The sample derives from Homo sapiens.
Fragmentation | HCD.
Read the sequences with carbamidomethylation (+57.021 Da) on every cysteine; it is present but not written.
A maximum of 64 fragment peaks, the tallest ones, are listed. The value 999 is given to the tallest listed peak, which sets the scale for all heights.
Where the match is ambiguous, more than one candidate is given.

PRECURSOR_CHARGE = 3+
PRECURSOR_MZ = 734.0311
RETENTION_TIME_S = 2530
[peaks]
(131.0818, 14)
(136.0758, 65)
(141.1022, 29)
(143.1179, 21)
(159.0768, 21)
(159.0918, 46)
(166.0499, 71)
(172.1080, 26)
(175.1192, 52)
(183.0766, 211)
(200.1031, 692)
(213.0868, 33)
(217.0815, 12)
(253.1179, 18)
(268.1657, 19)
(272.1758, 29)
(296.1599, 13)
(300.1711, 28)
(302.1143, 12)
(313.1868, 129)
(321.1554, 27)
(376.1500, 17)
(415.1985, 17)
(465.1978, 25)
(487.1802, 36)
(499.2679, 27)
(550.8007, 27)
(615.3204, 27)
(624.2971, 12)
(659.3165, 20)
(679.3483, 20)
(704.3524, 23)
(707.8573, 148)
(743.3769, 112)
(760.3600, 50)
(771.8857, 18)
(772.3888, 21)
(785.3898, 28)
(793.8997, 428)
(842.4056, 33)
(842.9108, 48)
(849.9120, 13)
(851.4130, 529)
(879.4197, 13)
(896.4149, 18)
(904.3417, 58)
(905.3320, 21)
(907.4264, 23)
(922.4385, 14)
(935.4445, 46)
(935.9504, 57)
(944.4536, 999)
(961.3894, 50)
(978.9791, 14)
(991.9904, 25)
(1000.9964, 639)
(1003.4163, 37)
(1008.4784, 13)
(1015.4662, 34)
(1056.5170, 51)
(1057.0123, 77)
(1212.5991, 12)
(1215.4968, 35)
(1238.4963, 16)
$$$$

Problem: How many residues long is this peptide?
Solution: Peptide length = 19 residues.

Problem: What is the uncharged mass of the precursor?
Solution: 2199.071 Da [(m/z − 1.00728) × 3].

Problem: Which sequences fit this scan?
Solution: AQIWDTAGQERYRAITSAY
Assignment confidence: high

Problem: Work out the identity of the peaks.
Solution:
131.0818,int. SA-CO
136.0758,immonium Y
159.0768,int. SA
159.0918,immonium W
172.1080,a2+
183.0766,b2-NH3+
200.1031,b2+
217.0815,int. DT
253.1179,y2+
272.1758,int. IW-CO
296.1599,b3-NH3+
300.1711,int. IW
302.1143,int. WD
313.1868,b3+
415.1985,int. IWD
499.2679,b4+
550.8007,y9++
615.3204,y10++
679.3483,y11++
707.8573,y12++
743.3769,y13++
785.3898,y14-NH3++
793.8997,y14++
842.4056,y15-H2O++
842.9108,y15-H2O++ isotope
851.4130,y15++
935.4445,y16-H2O++
935.9504,y16-H2O++ isotope
944.4536,y16++
991.9904,y17-H2O++
1000.9964,y17++
1056.5170,y18-NH3++
1057.0123,y18-NH3++ isotope
1212.5991,y10-NH3+

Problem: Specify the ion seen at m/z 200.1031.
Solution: What appears at m/z 200.1031 is b2+, namely the first 2 residues (AQ), charge 1+.

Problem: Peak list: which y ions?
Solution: y2, y9, y10, y11, y12, y13, y14, y15, y16 and y17.

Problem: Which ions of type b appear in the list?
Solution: b2, b3 and b4.